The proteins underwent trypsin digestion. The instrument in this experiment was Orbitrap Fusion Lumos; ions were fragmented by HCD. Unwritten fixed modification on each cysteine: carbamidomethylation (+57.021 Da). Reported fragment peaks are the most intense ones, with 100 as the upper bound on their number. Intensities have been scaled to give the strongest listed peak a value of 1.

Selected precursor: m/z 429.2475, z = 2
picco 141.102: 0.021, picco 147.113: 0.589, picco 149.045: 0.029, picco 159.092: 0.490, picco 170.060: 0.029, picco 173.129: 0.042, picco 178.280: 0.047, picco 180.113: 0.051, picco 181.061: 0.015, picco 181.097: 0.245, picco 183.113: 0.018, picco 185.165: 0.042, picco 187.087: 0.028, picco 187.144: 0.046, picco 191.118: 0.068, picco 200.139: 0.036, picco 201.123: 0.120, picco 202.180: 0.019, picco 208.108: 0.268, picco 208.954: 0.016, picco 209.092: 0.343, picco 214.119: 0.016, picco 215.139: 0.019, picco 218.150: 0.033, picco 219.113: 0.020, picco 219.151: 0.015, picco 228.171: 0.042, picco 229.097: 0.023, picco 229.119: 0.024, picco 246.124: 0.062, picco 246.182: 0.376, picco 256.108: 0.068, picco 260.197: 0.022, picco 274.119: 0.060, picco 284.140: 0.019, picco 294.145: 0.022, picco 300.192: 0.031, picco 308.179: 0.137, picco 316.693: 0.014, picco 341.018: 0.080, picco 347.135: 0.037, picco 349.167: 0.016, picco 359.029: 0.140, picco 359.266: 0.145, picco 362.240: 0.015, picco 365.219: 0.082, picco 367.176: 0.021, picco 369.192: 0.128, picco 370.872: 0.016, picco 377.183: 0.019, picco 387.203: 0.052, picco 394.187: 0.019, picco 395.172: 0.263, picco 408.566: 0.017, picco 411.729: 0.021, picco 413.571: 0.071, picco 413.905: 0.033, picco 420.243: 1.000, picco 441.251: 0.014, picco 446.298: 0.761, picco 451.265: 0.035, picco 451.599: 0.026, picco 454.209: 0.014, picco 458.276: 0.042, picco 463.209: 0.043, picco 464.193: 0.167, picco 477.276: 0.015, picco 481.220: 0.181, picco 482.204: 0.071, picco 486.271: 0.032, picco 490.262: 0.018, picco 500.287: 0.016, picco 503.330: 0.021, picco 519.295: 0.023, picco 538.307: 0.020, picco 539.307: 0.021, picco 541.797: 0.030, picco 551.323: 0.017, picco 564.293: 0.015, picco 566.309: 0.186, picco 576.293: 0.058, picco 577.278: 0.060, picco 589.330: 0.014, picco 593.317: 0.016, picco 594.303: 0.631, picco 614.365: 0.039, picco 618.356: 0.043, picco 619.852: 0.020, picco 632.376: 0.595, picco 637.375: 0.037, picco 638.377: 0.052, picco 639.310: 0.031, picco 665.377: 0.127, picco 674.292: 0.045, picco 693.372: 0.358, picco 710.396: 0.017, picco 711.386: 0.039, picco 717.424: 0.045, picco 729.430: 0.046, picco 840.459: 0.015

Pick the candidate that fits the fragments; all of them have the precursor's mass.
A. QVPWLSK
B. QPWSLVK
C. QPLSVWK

Select B (QPWSLVK).

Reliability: secure, 98%
Matched peaks:
- 147.113: y1
- 246.182: y2
- 359.266: y3
- 446.298: y4
- 632.376: y5
- 316.693: y5 2+
- 729.430: y6
- 365.219: y6 2+
- 711.386: b6
- 228.171: y2-H2O
- 215.139: y4-NH3 2+
- 614.365: y5-H2O
- 308.179: y5-NH3 2+
- 208.108: b2-H2O
- 209.092: b2-NH3
- 394.187: b3-H2O
- 395.172: b3-NH3
- 481.220: b4-H2O
- 482.204: b4-NH3
- 594.303: b5-H2O
- 693.372: b6-H2O
- 420.243: precursor-H2O 2+
- 173.129: int. SL-CO
- 183.113: int. SL-H2O
- 201.123: int. SL
- 246.124: int. WS-CO
- 256.108: int. WS-H2O
- 274.119: int. WS
- 284.140: int. PW
- 300.192: int. SLV
- 369.192: int. WSL-H2O
- 387.203: int. WSL
- 486.271: int. WSLV
- 159.092: immonium W